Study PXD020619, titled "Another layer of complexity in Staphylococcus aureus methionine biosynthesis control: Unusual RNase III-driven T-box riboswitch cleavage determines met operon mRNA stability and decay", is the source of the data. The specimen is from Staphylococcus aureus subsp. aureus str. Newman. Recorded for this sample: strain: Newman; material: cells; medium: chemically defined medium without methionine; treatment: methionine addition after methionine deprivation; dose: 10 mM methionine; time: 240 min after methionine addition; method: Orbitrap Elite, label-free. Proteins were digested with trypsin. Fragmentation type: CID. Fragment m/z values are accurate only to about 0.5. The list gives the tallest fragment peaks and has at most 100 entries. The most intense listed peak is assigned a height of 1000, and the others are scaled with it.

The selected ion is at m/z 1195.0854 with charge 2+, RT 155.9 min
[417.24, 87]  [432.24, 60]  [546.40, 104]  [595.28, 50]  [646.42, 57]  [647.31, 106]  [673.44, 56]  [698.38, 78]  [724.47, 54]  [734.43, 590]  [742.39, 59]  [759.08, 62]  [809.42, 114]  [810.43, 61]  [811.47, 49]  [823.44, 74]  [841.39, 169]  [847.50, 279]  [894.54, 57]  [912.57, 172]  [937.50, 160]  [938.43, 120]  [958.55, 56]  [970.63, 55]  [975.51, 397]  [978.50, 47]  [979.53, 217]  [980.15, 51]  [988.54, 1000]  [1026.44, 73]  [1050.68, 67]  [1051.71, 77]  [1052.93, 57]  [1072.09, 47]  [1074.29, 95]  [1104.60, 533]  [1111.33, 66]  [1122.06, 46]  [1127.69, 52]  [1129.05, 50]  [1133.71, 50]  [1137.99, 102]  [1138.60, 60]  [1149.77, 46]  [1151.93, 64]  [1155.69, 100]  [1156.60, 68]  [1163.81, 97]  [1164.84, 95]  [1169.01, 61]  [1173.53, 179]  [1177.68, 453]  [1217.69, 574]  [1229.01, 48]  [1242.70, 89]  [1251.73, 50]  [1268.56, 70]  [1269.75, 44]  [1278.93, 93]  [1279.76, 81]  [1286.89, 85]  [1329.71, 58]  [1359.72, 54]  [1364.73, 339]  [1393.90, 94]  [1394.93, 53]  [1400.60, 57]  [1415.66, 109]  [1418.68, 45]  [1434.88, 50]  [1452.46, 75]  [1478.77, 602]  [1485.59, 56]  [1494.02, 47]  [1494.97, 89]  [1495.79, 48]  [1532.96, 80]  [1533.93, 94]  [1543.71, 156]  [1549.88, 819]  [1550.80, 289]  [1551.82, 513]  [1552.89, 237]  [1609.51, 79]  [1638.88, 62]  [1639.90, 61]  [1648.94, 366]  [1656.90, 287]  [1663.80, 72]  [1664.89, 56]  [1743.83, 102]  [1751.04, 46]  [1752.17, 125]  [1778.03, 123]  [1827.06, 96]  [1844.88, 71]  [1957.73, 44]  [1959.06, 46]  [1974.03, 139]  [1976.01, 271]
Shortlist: {"EVDFFSIGTN(deam)DLIQYTLAADR": 0.80, "EVDFFSIGTNDLIQ(deam)YTLAADR": 0.05, "none of these": 0.15}
Same sequence; the site is what is uncertain.
Fragment assignments, taking the likeliest candidate: 432.24 [y(4)+], 646.42 [y(6)+], 809.42 [y(7)+], 937.50 [y(8)+], 938.43 [y(8)+ isotope], 978.50 [b(9)-H2O+], 1050.68 [y(9)+], 1163.81 [y(10)+], 1278.93 [y(11)+], 1279.76 [y(11)+ isotope], 1393.90 [y(12)+], 1394.93 [y(12)+ isotope], 1434.88 [b(13)-H2O+], 1494.97 [y(13)+], 1495.79 [y(13)+ isotope], 1533.93 [y(14)-H2O+], 1551.82 [y(14)+], 1552.89 [y(14)+ isotope], 1743.83 [b(15)+], 1827.06 [b(16)-H2O+], 1844.88 [b(16)+]